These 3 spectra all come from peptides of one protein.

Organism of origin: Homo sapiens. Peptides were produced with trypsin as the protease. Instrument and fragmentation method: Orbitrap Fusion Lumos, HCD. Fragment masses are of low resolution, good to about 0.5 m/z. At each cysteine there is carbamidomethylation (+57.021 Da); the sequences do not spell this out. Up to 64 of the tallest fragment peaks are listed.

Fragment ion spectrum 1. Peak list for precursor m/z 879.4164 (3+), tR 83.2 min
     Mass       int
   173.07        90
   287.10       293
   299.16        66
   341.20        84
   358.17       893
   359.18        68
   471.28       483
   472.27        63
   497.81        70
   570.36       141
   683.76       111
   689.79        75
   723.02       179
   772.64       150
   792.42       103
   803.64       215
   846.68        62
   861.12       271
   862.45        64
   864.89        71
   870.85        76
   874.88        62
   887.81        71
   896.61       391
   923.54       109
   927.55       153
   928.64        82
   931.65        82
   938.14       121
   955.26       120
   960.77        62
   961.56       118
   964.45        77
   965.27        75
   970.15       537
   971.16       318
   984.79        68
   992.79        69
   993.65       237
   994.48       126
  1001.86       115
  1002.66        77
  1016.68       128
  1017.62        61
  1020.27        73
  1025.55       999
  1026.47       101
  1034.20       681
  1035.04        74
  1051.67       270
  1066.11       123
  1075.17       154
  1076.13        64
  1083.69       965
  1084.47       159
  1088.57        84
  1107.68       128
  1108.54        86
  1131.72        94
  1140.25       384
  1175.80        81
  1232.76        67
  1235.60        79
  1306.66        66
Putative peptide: [Carbamyl]-ENALVQM[Oxidation]ADGNQAQLAMSHLNGHK - 90%
Fragment matches: 173.07 b1; 287.10 b2; 341.20 y3; 358.17 b3; 359.18 b3 isotope; 471.28 b4; 472.27 b4 isotope; 497.81 y9++; 570.36 b5; 689.79 y19+++; 723.02 y20+++; 792.42 y7; 803.64 y15++; 861.12 y16++; 896.61 y17++; 923.54 y8; 970.15 y18++; 994.48 y9; 1034.20 y19++; 1083.69 y20++; 1088.57 b10; 1107.68 y10; 1108.54 y10 isotope; 1140.25 y21++; 1175.80 y22++; 1232.76 y23++; 1235.60 y11; 1306.66 y12

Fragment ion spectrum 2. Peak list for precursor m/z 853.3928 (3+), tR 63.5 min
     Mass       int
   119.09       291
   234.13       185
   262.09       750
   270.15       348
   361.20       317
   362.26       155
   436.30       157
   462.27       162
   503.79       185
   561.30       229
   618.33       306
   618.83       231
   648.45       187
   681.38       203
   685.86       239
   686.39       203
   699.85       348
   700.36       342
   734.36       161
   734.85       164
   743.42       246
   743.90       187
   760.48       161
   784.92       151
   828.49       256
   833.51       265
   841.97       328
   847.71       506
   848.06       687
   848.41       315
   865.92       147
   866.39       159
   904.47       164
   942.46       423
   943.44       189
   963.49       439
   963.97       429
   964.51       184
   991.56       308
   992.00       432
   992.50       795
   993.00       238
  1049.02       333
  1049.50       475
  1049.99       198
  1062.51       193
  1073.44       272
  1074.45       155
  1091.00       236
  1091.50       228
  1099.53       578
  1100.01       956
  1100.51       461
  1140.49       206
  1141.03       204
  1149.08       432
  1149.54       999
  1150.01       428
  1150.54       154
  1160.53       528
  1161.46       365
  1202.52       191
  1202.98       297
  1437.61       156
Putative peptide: TCVTNGPFIMSSNSASAANGNDSKK - 99%
Fragment matches: 234.13 a2; 262.09 b2; 361.20 b3; 362.26 y3; 462.27 b4; 561.30 y17+++ or b10++; 648.45 y6 or b12++; 699.85 y21+++; 784.92 y16++; 833.51 y8; 847.71 precursor-H2O+++; 904.47 y9; 963.49 y19++; 991.56 y10; 992.00 y20++; 1049.02 y21++; 1062.51 y11; 1100.01 y22++; 1149.08 y23++; 1149.54 y12; 1437.61 y15

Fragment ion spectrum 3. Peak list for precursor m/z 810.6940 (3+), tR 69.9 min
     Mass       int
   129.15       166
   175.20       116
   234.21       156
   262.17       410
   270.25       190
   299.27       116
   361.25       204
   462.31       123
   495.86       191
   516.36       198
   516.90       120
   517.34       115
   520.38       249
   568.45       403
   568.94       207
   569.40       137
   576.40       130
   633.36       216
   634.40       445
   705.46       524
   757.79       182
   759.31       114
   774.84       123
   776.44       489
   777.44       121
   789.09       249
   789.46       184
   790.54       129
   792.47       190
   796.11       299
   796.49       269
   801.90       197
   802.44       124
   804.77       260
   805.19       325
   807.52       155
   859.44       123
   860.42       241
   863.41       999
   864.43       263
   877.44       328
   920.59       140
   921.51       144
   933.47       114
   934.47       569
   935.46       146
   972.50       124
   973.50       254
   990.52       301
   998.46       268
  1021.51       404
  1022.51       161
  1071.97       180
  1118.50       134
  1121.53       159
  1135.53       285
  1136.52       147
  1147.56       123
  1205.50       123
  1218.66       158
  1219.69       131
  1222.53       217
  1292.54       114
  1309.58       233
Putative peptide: TCVTNGPFIMSSNSASAANGNDSK - 99%
Fragment matches: 129.15 y1-H2O; 175.20 y3++; 234.21 y2; 262.17 b2; 361.25 b3; 462.31 b4; 520.38 y5; 568.45 y12++; 576.40 b5; 633.36 b6; 634.40 y6; 705.46 y7 or b13++; 776.44 y8; 804.77 precursor-H2O+++; 859.44 b8-H2O; 860.42 b8-NH3; 863.41 y9; 864.43 y9 isotope; 877.44 b8; 934.47 y10; 935.46 y10 isotope; 972.50 b9-H2O; 973.50 b9-NH3; 990.52 b9; 1021.51 y11; 1022.51 y11 isotope; 1118.50 y12-NH3; 1121.53 b10; 1135.53 y12; 1136.52 y12 isotope; 1205.50 y13-NH3; 1222.53 y13; 1292.54 y14-NH3; 1309.58 y14

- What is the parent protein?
  Polypyrimidine tract-binding protein 1 (PTBP1, P26599).

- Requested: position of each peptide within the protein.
  TCVTNGPFIMSSNSASAANGNDSK (22-45), TCVTNGPFIMSSNSASAANGNDSKK (22-46), ENALVQMADGNQAQLAMSHLNGHK (401-424).

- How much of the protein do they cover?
  They cover 9% of the protein, 49 of its 557 residues.